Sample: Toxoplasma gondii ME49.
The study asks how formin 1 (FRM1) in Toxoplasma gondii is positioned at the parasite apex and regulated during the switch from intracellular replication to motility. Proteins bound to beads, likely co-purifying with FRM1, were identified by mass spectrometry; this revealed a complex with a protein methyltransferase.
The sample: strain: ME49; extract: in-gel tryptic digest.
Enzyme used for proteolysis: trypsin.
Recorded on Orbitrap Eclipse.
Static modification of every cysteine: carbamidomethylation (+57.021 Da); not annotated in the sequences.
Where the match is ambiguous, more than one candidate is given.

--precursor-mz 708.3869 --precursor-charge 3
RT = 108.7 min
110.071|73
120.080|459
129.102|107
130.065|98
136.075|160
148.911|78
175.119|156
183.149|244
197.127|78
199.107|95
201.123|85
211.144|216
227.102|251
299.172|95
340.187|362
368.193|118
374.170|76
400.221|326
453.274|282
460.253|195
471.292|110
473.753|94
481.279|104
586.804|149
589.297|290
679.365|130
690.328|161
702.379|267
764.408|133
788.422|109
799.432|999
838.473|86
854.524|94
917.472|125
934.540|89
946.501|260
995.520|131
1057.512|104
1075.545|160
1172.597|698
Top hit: LGQSIPLELPEFPLETPSR, 99%
PTMs: none | Precursor mass error: +3.7 ppm | Intensity explained: 81% | Cleavages seen: 11 of 18 | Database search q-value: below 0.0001 | Measured neutral mass: 2122.139 Da | Order not fixed by the main ion series: L1-Q3, S4-P6, L7-E8, T16-S18
Peak annotations:
110.071|73 ?
120.080|459 imm. F
129.102|107 ?
130.065|98 ?
136.075|160 ?
148.911|78 ?
175.119|156 y1+
183.149|244 int IP-CO
197.127|78 ?
199.107|95 int TP
201.123|85 int SI
211.144|216 int IP
227.102|251 int PE
299.172|95 b3+
340.187|362 int PLE
368.193|118 b4-H2O+
374.170|76 int PEF
400.221|326 y7++
453.274|282 int IPLE
460.253|195 y4+
471.292|110 ?
473.753|94 y8++
481.279|104 b5-H2O+
586.804|149 y10++
589.297|290 y5+
679.365|130 int PLELPE
690.328|161 ?
702.379|267 y6+
764.408|133 y13++
788.422|109 ?
799.432|999 y7+
838.473|86 b8+
854.524|94 ?
917.472|125 ?
934.540|89 ?
946.501|260 y8+
995.520|131 ?
1057.512|104 ?
1075.545|160 y9+
1172.597|698 y10+